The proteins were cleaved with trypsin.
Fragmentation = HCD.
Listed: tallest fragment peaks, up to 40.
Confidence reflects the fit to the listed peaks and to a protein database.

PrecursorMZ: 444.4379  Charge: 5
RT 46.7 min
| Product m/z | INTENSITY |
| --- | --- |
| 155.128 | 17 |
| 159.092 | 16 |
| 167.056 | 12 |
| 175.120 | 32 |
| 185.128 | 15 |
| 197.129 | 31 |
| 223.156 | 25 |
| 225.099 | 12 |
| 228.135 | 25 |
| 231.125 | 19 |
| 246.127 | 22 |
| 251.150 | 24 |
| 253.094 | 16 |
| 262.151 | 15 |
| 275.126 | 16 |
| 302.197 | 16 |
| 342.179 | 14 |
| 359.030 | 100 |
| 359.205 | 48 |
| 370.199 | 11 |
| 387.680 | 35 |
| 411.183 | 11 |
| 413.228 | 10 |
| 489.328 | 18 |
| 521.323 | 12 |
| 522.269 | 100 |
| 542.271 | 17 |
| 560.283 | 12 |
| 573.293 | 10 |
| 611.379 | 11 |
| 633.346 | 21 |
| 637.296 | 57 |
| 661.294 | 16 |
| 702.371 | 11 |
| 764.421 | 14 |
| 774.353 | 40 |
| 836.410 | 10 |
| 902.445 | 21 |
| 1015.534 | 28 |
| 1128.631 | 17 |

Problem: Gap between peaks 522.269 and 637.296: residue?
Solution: They sit 115.027 apart, and that matches aspartate (D) (residue mass 115.027).

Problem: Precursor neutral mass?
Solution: The calculation (m/z − 1.00728) × 5 returns 2217.153 Da.

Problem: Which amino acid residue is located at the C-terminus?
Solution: Residue: arginine (R).

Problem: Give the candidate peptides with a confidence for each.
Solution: VQLTTC(+57.02)IHHIIKHDYPSR
Match confidence: high, 99%

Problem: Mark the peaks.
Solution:
- 175.120: y1
- 223.156: IH-CO internal
- 225.099: HD-CO internal
- 228.135: b2
- 251.150: IH internal
- 253.094: HD internal
- 262.151: y2
- 275.126: HH internal
- 342.179: y3-NH3
- 359.205: y3
- 387.680: y6²⁺
- 411.183: C(+57.02)IH internal
- 522.269: y4
- 633.346: y10²⁺
- 637.296: y5
- 774.353: y6
- 902.445: y7
- 1015.534: y8
- 1128.631: y9